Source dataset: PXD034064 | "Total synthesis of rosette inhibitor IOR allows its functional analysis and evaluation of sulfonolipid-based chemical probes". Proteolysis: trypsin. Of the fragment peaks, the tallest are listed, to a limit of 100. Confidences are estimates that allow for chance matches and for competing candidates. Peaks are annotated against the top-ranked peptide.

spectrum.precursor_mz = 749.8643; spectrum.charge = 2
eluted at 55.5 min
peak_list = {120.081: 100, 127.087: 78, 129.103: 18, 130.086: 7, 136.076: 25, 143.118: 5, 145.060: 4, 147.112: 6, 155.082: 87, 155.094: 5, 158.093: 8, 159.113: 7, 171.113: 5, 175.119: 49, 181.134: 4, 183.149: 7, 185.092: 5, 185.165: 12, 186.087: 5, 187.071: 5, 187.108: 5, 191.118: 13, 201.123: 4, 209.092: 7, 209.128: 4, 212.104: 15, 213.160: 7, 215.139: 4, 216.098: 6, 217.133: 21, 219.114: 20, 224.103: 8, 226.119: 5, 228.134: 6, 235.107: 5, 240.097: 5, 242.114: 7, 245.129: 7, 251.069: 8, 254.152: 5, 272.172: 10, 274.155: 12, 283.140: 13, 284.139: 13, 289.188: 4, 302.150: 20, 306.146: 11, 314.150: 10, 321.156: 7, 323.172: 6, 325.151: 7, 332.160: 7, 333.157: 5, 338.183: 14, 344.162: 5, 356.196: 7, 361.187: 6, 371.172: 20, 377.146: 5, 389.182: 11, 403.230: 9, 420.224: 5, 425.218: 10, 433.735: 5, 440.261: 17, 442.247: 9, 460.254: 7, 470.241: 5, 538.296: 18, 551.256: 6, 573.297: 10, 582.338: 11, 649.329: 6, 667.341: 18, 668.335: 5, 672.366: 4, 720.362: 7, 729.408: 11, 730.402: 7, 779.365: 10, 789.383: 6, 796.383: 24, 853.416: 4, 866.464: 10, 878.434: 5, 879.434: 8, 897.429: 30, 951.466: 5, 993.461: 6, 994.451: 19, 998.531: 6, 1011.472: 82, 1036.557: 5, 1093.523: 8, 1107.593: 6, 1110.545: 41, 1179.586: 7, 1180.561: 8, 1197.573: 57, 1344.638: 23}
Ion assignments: 120.081 is imm. F, 127.087 is a2, 136.076 is imm. Y, 155.082 is b2, 158.093 is y1-NH3, 159.113 is int(SV-CO), 175.119 is y1, 187.108 is int(SV), 201.123 is int(TV), 216.098 is int(NT), 217.133 is int(PF-CO), 235.107 is int(FS), 245.129 is int(PF), 274.155 is a3, 284.139 is b3-H2O, 302.150 is b3, 314.150 is int(PFS-H2O), 321.156 is y2-NH3, 332.160 is int(PFS), 338.183 is y2, 361.187 is a4, 371.172 is b4-H2O, 389.182 is b4, 420.224 is y3-NH3, 470.241 is b5-H2O, 538.296 is y4, 649.329 is y5-H2O, 667.341 is y5, 779.365 is y6-NH3, 796.383 is y6, 897.429 is y7, 993.461 is y8-H2O, 994.451 is y8-NH3, 1011.472 is y8, 1093.523 is y9-NH3, 1110.545 is y9, 1197.573 is y10, 1344.638 is y11
Putative peptide: GPFSVNTEETVYR
Probability: 99%
PTMs: none
Error: +2.7 ppm
Explained intensity: 65%
Bond coverage: 10 of 12
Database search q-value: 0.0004
Protein: DNA replication licensing factor MCM2 (PTSG_01195, F2U132)
Location: 327-339
Measured neutral mass: 1497.714 Da
Order taken from the database: G1-P2, T10-V11